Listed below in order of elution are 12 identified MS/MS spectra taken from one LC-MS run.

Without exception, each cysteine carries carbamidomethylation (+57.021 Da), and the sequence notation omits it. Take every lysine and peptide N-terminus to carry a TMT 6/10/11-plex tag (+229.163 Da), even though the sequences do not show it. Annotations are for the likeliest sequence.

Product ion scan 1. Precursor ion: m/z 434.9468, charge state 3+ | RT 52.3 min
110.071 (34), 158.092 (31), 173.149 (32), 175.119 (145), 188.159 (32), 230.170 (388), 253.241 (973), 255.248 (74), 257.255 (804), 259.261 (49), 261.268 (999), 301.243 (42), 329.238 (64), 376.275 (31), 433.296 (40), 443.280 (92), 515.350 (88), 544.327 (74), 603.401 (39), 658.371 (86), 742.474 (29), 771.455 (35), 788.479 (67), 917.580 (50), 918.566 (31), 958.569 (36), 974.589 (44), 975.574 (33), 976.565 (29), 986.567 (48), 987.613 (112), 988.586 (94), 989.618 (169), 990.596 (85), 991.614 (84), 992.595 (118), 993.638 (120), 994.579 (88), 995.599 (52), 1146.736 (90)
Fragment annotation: y1 +R at 175.119, y6 at 974.589, b1 +V at 329.238, b2 +N at 443.280, b3 +T at 544.327, b4 +N at 658.371, b5 +L at 771.455, y1-NH3 at 158.092, y2-NH3 at 515.350, y4-NH3 at 742.474, a1 at 301.243, cleaved tag at 230.170
Peptide: VNTNLKR (prob. 90%)

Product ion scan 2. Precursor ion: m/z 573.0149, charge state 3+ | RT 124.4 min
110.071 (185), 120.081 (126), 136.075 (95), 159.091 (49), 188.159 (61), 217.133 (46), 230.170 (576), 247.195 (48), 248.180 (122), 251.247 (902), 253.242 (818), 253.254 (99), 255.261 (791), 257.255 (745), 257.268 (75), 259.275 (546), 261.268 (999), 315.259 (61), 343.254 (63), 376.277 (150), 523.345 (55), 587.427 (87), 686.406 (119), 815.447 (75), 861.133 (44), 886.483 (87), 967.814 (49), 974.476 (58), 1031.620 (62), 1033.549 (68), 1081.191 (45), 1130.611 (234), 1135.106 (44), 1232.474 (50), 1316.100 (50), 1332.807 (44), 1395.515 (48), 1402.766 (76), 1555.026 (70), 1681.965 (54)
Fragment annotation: y1 +K at 376.277, y2 +F at 523.345, y3 +Y at 686.406, y4 +E at 815.447, y5 +A at 886.483, y6 +F at 1033.549, y7 +P at 1130.611, b1 +K at 587.427, b5 at 1031.620, Imm-F at 120.081, Imm-Y at 136.075, cleaved tag at 230.170
Peptide: KPFAEYFK (prob. 90%)

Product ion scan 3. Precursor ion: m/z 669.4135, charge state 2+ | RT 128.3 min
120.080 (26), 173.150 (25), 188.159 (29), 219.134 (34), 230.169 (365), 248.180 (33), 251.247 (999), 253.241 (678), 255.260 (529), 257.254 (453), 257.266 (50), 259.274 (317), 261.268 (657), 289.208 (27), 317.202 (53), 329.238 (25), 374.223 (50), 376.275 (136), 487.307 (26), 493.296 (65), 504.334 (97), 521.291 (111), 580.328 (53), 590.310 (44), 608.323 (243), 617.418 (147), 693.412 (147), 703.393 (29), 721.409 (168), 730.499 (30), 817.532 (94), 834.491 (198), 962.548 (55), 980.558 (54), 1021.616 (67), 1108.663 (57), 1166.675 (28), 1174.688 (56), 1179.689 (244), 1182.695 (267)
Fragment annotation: y1 +K at 376.275, y2 +Q at 504.334, y3 +L at 617.418, y4 +I at 730.499, y5 +S at 817.532, y7 +GF at 1021.616, b1 +S at 317.202, b2 +G at 374.223, b3 +F at 521.291, b4 +S at 608.323, b5 +I at 721.409, b6 +L at 834.491, b7 +Q at 962.548, y2-NH3 at 487.307, b4-H2O at 590.310, b5-H2O at 703.393, a1 at 289.208, a3 at 493.296, a4 at 580.328, a5 at 693.412, Imm-F at 120.080, cleaved tag at 230.169
Peptide: SGFSILQK (prob. 99%)

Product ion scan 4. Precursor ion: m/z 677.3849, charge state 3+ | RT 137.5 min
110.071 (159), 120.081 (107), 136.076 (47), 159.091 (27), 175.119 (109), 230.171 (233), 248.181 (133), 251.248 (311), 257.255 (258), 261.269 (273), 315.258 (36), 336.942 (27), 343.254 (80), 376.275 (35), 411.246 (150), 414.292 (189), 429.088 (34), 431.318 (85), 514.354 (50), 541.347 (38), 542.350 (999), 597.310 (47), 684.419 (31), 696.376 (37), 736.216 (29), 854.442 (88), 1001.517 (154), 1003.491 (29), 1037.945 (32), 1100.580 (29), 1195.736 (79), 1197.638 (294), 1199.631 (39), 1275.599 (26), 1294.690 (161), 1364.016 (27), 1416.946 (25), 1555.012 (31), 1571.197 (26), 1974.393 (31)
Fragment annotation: y1 +R at 175.119, y3 +HV at 411.246, y5 +AD at 597.310, y6 +V at 696.376, y8 +SA at 854.442, y9 +F at 1001.517, y10 +V at 1100.580, y11 +P at 1197.638, y12 +P at 1294.690, b1 +L at 343.254, b2 +A at 414.292, b3 +Q at 542.350, a1 at 315.258, a3 at 514.354, Imm-H at 110.071, Imm-F at 120.081, cleaved tag at 230.171
Peptide: LAQPPPPVFSAVADHVR (prob. 99%)

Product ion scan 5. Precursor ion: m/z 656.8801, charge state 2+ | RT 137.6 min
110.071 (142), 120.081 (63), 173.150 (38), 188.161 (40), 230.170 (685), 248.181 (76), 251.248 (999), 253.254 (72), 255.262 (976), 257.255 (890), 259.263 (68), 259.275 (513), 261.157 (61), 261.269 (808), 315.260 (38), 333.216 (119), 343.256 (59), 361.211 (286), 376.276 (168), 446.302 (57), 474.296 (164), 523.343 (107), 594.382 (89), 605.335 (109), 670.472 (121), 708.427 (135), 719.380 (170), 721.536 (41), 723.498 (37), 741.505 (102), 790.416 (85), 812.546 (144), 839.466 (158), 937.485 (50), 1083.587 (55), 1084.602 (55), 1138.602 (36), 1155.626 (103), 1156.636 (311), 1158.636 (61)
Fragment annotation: y1 +K at 376.276, y2 +F at 523.343, y3 +A at 594.382, y4 +N at 708.427, y5 +M at 839.466, b1 +M at 361.211, b2 +I at 474.296, b3 +M at 605.335, b4 +N at 719.380, b5 +A at 790.416, b6 +F at 937.485, a1 at 333.216, a2 at 446.302, Imm-F at 120.081, cleaved tag at 230.170
Peptide: MIMNAFK (prob. 99%)

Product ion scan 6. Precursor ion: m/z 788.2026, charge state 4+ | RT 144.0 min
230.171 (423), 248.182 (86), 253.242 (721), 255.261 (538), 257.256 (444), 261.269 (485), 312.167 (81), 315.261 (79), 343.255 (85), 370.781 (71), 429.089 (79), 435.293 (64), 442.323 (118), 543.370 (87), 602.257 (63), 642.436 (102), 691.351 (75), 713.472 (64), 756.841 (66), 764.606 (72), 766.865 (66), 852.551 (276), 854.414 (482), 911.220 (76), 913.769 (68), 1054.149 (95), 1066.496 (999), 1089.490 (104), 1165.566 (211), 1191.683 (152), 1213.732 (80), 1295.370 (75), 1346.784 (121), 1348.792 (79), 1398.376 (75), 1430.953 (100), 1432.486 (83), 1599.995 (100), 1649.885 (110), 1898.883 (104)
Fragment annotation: y7 at 691.351, y8 +Y at 854.414, y10 +PD at 1066.496, y11 +V at 1165.566, b1 +I at 343.255, b2 +V at 442.323, b3 +T at 543.370, b4 +V at 642.436, b5 +A at 713.472, b6++ +R at 435.293, b11 at 1346.784, y3-NH3 at 312.167, b6-NH3 at 852.551, a1 at 315.261, cleaved tag at 230.171
Peptide: IVTVARPAPPDAPIKVPDYSGFAGPR (prob. 90%)

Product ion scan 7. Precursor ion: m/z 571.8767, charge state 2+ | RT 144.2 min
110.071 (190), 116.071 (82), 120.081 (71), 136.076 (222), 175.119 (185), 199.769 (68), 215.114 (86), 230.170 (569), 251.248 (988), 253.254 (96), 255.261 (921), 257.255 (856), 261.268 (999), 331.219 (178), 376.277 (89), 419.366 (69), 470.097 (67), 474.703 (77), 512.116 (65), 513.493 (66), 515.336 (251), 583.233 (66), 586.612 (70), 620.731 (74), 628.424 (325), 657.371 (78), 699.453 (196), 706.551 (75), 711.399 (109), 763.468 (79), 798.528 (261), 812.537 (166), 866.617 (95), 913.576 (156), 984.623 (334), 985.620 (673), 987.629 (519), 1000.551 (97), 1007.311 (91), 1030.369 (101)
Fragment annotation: y1 +R at 175.119, y7 at 699.453, y8 +L at 812.537, b1 +T at 331.219, b3 +LA at 515.336, b4 +I at 628.424, b6 +IG at 798.528, y2-NH3 at 215.114, cleaved tag at 230.170
Peptide: TLAIIGLGR (prob. 99%)

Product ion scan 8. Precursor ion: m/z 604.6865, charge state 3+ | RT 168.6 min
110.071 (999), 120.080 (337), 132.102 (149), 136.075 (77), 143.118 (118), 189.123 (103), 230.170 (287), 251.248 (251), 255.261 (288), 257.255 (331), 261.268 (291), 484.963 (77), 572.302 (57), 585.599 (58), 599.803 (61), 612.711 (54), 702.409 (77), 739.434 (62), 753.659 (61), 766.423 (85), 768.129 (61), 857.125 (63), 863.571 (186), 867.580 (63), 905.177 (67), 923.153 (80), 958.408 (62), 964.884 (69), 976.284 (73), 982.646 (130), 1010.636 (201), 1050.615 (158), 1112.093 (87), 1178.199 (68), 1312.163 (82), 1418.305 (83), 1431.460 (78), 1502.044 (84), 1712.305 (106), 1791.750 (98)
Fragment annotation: y1 +L at 132.102, y2 +G at 189.123, b3 +KLY at 863.571, b4 +F at 1010.636, b8-NH3++ at 739.434, a4 at 982.646, Imm-H at 110.071, Imm-F at 120.080, Imm-Y at 136.075, cleaved tag at 230.170
Peptide: KLYFHSFLEGL (prob. 90%)

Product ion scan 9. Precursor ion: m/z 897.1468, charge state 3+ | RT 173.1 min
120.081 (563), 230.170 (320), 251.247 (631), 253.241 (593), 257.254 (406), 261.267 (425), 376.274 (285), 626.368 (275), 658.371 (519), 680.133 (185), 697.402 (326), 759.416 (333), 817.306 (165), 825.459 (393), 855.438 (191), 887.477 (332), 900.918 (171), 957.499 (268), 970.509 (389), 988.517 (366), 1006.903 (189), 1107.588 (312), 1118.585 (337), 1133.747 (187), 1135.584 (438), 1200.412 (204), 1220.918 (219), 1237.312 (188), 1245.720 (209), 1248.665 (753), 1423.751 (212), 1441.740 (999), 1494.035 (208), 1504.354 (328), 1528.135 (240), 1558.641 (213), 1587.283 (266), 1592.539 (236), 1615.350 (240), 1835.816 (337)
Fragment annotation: y1 +K at 376.274, y3 +SY at 626.368, y4 +A at 697.402, y5 +Q at 825.459, y11 at 1441.740, b5 at 658.371, b6 +T at 759.416, b7 +Q at 887.477, b8 +T at 988.517, b9 +F at 1135.584, b10 +L at 1248.665, y11-H2O at 1423.751, y15-NH3++ at 957.499, b8-H2O at 970.509, a9 at 1107.588, Imm-F at 120.081, cleaved tag at 230.170
Peptide: LGGSNTQTFLPSISTMQASYK (prob. 99%)

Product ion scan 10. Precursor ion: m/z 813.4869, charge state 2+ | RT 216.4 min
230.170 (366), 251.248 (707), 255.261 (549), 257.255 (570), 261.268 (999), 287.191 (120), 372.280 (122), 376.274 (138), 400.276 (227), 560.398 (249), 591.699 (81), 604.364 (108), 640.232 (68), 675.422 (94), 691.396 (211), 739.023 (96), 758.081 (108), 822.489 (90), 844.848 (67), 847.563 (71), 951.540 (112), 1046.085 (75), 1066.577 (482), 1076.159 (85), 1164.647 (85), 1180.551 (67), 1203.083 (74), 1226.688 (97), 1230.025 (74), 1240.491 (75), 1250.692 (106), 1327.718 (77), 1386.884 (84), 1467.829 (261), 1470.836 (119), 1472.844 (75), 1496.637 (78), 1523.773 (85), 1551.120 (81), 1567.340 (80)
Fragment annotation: y1 +K at 376.274, y3 +AL at 560.398, y4 +D at 675.422, y5 +F at 822.489, y9 at 1226.688, b1 +G at 287.191, b2 +L at 400.276, b4 +FG at 604.364, b5 +S at 691.396, b7 +LF at 951.540, b8 +D at 1066.577, b10 +AL at 1250.692, a2 at 372.280, cleaved tag at 230.170
Peptide: GLFGSLFDALK (prob. 99%)

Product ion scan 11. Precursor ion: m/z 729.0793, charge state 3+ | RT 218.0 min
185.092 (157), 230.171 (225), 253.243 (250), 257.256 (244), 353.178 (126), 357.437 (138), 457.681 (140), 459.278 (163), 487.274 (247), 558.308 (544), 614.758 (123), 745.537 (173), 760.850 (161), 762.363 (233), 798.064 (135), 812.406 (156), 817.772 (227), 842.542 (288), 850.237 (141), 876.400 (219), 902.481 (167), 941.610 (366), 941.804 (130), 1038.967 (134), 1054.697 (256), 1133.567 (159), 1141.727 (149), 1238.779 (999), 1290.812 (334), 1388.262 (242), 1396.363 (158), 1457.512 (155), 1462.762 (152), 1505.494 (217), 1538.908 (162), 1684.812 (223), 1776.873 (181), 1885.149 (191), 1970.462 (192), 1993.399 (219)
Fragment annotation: y7 at 842.542, y8 +V at 941.610, y9 +I at 1054.697, y10 +S at 1141.727, y11 +P at 1238.779, b3 +EGA at 487.274, b4 +A at 558.308, b6 +M[+15.9949]G at 762.363, b7 +N at 876.400, b7-CH4SO at 812.406, a3 at 459.278, cleaved tag at 230.171
Peptide: EGAAM[+15.9949]GNAPSIVTILNLIR (prob. 99%)

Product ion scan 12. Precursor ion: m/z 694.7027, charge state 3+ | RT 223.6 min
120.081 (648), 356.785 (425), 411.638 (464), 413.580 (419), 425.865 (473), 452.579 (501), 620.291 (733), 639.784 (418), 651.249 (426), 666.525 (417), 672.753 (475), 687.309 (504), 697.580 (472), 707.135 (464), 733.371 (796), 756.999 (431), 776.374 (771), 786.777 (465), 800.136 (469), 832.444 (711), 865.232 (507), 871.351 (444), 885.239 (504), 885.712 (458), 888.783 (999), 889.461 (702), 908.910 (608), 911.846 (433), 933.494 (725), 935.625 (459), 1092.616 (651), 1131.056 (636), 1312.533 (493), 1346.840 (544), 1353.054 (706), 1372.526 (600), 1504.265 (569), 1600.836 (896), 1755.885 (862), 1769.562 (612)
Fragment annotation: y7 at 776.374, y8 +L at 889.461, b3 +ETC at 620.291, b4 +L at 733.371, b5 +V at 832.444, b6 +T at 933.494, Imm-F at 120.081
Peptide: ETCLVTFLLSGISCPR (prob. 90%)

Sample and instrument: Organism of origin: Mytilus galloprovincialis. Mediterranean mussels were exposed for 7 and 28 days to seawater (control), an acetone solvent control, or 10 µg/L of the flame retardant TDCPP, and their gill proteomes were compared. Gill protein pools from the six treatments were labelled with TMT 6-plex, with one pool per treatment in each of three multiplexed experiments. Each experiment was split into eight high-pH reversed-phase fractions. The sample: run type: fraction series; material: gills; mixed conditions: control, solvent control (acetone) and TDCPP 10 µg/L at 7 and 28 days; extract: high pH reversed-phase peptide fraction; fraction: fraction 8. The proteins underwent trypsin digestion. The mass spectrometer used for acquisition was LTQ Orbitrap Elite.